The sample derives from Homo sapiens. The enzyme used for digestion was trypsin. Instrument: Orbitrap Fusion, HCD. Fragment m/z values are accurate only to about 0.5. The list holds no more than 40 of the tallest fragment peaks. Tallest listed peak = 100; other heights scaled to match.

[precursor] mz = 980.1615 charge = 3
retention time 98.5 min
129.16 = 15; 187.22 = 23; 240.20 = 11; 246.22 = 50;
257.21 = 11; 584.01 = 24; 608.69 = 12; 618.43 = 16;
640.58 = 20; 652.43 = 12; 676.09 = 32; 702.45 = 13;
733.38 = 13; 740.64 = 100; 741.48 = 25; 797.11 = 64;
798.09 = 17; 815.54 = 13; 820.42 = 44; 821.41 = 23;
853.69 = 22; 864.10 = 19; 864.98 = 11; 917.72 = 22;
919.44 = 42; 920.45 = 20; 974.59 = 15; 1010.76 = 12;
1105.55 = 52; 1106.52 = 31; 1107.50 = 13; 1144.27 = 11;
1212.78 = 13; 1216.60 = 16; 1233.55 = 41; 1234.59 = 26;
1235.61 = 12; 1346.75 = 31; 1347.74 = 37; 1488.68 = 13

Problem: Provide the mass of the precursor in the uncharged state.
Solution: 2937.463 Da. Working: subtract the proton mass 1.00728 from the m/z, then multiply by 3.

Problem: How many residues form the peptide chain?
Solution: The peptide has 25 residues.

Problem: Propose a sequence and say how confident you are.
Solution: KESVAHWEAQIAEIIQWVSDEKDAR
Estimated confidence: very strong

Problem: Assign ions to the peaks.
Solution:
240.20  b2-H2O
246.22  y2
584.01  b10 2+
618.43  y5
640.58  b11 2+
652.43  b6
676.09  b12 2+
733.38  y6
740.64  b13 2+
797.11  b14 2+
820.42  y7
853.69  b15 2+
917.72  b16 2+
919.44  y8
920.45  y8 13C
974.59  precursor-H2O 3+
1010.76  b17 2+
1105.55  y9
1106.52  y9 13C
1144.27  y19 2+
1212.78  y20 2+
1216.60  y10-NH3 or b21-H2O 2+
1233.55  y10
1234.59  y10 13C
1346.75  y11

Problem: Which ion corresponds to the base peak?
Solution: mz=740.64; ion=b13 2+; description=the first 13 residues (KESVAHWEAQIAE), charge 2+